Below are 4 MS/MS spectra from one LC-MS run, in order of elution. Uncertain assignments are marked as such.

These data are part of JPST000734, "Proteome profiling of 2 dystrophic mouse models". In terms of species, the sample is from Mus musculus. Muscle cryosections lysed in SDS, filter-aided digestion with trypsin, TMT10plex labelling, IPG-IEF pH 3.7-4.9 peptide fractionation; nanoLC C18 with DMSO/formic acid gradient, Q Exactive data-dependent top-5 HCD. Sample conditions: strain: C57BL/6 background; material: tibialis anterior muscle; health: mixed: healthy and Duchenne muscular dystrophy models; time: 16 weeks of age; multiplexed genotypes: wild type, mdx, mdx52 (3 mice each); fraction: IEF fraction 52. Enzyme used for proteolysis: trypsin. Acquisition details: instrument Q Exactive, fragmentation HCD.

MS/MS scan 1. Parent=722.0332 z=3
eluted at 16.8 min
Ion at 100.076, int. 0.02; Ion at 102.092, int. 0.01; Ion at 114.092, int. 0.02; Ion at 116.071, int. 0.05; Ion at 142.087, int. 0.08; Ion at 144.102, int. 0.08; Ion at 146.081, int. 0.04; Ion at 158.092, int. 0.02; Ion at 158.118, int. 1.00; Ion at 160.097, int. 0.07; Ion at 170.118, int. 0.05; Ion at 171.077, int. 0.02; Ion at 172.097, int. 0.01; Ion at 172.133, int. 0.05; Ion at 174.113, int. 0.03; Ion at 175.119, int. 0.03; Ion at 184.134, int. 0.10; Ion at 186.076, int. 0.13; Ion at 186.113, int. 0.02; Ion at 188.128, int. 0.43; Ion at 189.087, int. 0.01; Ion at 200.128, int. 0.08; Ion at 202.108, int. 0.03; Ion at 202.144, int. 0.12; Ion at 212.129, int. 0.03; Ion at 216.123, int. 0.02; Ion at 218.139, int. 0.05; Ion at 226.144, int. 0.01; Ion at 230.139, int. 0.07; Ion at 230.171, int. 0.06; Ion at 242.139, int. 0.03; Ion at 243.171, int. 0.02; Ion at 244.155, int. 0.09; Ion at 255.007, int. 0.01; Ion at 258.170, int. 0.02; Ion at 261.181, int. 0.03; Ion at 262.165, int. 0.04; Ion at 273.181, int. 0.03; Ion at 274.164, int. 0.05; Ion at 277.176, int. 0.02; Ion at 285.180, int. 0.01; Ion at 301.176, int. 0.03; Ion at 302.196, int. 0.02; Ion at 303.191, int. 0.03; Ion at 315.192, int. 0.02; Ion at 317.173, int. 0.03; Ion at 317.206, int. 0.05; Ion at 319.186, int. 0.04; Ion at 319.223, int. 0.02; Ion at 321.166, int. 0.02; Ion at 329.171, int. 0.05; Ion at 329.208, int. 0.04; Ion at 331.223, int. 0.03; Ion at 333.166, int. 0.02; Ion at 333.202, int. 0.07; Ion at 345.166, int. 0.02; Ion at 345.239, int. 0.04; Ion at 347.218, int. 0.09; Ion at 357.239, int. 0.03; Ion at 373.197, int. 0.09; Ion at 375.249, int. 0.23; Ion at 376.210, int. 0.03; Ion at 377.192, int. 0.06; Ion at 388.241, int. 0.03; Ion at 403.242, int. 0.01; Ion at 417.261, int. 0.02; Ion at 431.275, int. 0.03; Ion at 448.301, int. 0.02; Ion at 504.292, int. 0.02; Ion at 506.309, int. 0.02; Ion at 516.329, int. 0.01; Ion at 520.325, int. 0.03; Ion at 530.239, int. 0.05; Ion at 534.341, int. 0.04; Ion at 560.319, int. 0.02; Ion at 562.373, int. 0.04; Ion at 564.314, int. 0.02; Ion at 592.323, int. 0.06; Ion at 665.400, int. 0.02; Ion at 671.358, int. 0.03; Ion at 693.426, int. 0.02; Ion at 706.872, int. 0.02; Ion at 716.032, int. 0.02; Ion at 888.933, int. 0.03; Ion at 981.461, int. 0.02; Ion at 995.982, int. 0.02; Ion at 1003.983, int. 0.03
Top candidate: not identified

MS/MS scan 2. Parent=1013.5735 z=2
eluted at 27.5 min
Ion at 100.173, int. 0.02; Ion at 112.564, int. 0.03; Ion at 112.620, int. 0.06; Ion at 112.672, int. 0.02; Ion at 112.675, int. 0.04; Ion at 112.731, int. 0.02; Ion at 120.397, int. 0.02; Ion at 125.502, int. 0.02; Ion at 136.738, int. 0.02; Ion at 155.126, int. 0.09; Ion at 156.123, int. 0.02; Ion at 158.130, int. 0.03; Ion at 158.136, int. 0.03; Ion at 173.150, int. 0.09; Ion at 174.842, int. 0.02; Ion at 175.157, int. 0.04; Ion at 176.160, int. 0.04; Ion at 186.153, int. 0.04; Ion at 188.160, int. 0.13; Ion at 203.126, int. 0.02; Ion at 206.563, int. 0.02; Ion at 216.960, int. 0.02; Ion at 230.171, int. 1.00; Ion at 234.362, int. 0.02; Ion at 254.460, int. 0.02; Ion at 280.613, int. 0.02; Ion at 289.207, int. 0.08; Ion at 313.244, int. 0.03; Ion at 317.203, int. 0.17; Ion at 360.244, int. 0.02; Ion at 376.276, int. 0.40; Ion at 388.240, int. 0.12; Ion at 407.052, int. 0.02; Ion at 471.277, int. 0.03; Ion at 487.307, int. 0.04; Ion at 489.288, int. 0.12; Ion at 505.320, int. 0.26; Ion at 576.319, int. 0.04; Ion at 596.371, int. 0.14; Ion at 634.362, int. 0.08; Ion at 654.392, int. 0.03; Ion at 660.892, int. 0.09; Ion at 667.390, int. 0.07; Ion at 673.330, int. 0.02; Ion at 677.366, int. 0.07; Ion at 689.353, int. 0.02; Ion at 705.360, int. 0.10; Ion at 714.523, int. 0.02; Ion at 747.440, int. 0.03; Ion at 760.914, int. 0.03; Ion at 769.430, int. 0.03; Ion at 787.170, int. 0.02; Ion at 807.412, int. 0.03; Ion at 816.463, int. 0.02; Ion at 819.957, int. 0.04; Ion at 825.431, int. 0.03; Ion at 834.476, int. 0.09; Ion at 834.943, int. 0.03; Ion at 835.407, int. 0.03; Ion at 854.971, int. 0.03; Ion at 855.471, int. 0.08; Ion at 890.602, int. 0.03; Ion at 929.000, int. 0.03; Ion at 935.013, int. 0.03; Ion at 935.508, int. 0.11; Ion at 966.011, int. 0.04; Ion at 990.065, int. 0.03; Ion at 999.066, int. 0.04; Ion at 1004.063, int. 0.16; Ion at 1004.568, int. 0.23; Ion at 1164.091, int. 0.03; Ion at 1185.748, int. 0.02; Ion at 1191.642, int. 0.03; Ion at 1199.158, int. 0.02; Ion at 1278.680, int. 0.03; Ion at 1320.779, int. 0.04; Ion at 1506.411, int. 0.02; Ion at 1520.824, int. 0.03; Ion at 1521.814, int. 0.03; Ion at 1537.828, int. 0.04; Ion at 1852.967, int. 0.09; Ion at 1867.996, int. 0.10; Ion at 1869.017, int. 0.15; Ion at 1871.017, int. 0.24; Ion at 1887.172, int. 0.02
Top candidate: (tmt)-SATSEEK(tmt)SLEEK(tmt) picked at isotope +1
Confidence: 0.99
Close rivals: none close
Mods: a TMT 6/10/11-plex tag on the N-terminus, a TMT 6/10/11-plex tag on K7 and a TMT 6/10/11-plex tag on K12
Annotated peaks: [(230.17, "intact tag"), (376.28, "y(1)"), (505.32, "y(2)"), (1004.57, "precursor-H2O^2+i"), (317.20, "b(1)"), (1004.06, "precursor-H2O^2"), (596.37, "y(6)^2"), (388.24, "b(2)"), (489.29, "b(3)"), (705.36, "b(5)"), (660.89, "y(7)^2"), (834.48, "y(5)"), (289.21, "a(1)"), (634.36, "y(3)"), (855.47, "y(11)^2+i"), (677.37, "a(5)"), (487.31, "y(2)-H2O"), (576.32, "b(4)"), (1320.78, "y(7)"), (1521.81, "b(10)+i"), (854.97, "y(11)^2"), (1520.82, "b(10)"), (747.44, "y(4)"), (760.91, "b(10)^2"), (825.43, "b(11)^2"), (471.28, "b(3)-H2O"), (816.46, "y(5)-H2O"), (360.24, "a(2)")]

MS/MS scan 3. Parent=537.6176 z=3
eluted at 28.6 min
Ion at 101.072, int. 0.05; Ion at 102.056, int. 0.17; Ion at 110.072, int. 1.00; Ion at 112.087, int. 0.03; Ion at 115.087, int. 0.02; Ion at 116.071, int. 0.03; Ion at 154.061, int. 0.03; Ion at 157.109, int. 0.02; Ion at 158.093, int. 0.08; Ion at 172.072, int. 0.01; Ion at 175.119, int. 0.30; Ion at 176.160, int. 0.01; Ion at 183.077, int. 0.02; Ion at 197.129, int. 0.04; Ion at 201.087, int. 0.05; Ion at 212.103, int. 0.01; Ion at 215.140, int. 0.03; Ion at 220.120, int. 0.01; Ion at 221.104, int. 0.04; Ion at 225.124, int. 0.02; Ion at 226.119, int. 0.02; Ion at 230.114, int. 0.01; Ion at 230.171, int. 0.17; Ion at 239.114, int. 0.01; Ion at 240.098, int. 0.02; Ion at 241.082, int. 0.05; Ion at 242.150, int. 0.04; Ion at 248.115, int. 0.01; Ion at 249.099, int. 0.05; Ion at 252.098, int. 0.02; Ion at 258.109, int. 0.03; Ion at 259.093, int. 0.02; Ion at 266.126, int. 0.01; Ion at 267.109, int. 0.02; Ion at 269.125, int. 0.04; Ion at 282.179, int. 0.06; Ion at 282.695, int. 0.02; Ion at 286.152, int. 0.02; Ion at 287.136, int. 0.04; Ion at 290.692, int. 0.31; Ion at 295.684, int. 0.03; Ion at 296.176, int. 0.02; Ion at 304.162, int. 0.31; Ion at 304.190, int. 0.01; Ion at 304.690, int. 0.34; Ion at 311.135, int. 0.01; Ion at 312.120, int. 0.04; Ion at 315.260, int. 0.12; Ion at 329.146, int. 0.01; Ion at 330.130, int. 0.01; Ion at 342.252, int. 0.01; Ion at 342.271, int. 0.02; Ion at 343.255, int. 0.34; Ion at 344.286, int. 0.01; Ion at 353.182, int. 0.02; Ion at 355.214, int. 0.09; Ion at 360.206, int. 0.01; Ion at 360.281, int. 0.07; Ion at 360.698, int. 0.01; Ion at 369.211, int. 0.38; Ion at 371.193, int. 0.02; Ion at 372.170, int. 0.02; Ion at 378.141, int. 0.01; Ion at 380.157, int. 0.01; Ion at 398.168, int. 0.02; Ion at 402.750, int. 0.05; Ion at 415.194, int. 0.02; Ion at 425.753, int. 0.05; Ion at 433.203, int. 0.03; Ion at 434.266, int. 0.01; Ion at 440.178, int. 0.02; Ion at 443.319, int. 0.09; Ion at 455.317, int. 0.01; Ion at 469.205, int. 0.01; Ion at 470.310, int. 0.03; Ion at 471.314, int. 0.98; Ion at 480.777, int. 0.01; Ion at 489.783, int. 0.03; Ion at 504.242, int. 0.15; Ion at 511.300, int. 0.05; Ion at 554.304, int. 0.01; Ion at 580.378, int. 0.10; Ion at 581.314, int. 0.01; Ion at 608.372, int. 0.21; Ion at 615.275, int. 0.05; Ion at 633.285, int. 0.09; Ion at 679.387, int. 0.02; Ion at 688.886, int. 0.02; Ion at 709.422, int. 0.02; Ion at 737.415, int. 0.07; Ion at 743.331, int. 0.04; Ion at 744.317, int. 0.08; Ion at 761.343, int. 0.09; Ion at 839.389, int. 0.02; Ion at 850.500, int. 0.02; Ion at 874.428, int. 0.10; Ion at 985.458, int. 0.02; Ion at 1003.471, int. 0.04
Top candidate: unknown

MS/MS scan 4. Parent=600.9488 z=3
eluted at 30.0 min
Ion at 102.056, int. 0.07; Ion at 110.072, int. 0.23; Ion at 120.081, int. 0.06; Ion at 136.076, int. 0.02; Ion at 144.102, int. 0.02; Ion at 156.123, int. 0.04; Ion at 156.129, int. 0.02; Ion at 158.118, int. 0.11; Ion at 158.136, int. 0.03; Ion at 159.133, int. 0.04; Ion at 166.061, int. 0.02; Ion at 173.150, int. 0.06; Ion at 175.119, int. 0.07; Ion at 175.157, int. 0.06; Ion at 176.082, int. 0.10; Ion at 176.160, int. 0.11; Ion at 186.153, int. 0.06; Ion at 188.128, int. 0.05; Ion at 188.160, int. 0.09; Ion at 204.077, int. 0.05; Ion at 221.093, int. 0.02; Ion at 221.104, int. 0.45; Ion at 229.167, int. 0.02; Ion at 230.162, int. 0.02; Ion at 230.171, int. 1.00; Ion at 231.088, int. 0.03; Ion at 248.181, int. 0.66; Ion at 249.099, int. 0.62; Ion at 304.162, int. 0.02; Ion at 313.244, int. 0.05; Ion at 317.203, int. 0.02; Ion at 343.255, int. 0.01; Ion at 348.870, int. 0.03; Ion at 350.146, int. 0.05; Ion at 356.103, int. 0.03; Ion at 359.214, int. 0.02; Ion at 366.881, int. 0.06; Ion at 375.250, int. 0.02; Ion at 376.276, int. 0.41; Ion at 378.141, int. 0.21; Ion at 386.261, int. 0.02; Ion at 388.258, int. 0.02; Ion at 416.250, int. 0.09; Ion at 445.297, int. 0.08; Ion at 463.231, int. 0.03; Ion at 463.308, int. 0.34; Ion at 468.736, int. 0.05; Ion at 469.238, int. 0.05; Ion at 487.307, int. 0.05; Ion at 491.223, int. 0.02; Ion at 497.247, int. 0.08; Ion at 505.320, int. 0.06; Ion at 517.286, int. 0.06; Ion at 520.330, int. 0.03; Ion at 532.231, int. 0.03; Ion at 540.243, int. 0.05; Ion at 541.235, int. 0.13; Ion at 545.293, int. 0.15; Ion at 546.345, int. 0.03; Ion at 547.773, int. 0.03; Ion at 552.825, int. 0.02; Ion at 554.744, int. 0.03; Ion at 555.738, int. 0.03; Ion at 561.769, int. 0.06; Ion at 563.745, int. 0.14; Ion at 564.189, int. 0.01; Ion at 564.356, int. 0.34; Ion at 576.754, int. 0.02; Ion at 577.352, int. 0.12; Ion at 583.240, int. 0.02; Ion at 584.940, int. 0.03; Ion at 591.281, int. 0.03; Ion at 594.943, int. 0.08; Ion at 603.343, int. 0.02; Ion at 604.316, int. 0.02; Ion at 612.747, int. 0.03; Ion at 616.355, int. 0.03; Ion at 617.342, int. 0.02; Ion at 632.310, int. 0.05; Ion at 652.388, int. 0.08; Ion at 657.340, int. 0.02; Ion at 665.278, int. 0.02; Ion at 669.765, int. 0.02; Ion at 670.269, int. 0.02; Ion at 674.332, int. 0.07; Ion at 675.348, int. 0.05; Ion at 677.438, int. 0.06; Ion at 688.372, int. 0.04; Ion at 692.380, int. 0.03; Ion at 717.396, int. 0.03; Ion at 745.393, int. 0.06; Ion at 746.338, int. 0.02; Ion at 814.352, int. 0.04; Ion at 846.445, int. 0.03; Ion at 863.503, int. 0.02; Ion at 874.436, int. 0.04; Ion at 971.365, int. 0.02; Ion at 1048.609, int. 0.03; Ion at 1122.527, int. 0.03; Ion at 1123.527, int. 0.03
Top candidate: (tmt)-WEEPYHDGGSK(tmt) plus a calcium ion in place of two protons (+37.947 Da), site not determined
Confidence: 0.90
Close rivals: none close
Annotated peaks: [(230.17, "intact tag"), (376.28, "y(1)"), (463.31, "y(2)"), (110.07, "Imm-H"), (545.29, "b(2)"), (577.35, "y(4)"), (416.25, "b(1)"), (594.94, "precursor-H2O^3"), (445.30, "y(2)-H2O"), (674.33, "b(3)"), (102.06, "Imm-E"), (520.33, "y(3)"), (612.75, "b(7)^2"), (555.74, "y(8)-NH3^2"), (388.26, "a(1)"), (670.27, "b(9)^2+i"), (136.08, "Imm-Y"), (669.77, "b(9)^2")]